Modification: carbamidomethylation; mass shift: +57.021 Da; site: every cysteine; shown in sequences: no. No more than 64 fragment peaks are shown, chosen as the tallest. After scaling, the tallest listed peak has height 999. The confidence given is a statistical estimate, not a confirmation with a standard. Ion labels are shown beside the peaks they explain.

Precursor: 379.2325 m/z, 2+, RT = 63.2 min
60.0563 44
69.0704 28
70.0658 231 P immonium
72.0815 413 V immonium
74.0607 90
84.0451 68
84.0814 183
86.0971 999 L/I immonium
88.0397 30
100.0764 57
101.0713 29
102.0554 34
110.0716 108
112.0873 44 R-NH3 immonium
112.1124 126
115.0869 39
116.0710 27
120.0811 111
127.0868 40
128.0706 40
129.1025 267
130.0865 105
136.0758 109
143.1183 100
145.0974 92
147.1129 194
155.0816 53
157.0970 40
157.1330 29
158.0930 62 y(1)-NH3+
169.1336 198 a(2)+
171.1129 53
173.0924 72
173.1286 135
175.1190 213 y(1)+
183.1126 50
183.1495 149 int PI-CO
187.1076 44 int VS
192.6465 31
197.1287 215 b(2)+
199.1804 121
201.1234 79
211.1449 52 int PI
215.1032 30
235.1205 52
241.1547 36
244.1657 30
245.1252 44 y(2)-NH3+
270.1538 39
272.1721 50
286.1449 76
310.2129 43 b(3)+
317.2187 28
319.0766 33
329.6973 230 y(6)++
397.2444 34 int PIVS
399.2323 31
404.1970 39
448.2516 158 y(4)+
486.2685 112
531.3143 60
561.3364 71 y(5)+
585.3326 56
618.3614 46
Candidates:
1. VPIVSSR (prob. 0.80)

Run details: Organisms in this study: Caenorhabditis elegans and Homo sapiens. Proteolysis: trypsin. The spectra come from Q Exactive HF, and fragmentation was by HCD.